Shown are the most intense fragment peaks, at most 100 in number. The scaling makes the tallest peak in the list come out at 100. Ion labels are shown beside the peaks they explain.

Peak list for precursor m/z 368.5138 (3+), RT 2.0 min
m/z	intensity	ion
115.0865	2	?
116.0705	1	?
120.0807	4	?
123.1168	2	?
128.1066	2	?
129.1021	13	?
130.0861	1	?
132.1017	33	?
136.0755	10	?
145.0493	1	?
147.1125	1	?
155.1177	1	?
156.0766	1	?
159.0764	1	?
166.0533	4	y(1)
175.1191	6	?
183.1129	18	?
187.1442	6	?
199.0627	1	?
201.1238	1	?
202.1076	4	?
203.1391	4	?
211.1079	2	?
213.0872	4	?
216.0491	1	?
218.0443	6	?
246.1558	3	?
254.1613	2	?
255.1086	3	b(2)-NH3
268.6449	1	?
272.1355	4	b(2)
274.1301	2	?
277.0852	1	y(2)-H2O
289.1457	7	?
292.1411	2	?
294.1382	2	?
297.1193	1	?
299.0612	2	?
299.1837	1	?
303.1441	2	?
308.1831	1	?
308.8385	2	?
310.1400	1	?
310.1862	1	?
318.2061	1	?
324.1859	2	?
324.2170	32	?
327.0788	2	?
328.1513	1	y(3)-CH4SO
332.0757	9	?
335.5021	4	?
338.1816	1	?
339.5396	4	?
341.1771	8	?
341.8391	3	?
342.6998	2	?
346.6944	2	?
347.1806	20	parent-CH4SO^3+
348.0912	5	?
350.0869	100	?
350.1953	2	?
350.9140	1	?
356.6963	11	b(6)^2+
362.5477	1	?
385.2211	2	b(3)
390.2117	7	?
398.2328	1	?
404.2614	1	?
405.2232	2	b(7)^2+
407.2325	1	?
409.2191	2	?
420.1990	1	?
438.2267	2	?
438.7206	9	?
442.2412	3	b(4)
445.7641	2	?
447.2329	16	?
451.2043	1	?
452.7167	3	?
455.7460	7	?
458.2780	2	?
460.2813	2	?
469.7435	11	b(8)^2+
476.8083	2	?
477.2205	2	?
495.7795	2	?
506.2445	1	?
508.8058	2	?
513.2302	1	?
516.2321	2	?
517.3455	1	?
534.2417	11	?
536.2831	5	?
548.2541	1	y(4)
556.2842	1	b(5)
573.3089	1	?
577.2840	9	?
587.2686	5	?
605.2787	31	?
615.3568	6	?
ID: DRLGNRPEM(+15.99) [very likely, 90%]
Chemical formula: C43H74N16O16S
Precursor error: +0.6 ppm
Intensity explained: 12%
Bonds covered: 7 of 8
Source protein: Phosphorylated adapter RNA export protein (PHAX, Q9H814)
Species: Homo sapiens
Neutral mass: 1102.520 Da
Residues whose order the peaks leave open: D1-R2

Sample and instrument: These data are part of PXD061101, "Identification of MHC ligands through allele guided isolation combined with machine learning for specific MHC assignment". The sample originates from Homo sapiens. Sample details: strain: LP-1; material: cell line MHC class I immunopeptides; extract: 35% acetonitrile C18 elution. The workflow contained no protease digestion step. MS/MS on Q Exactive, fragmentation by HCD.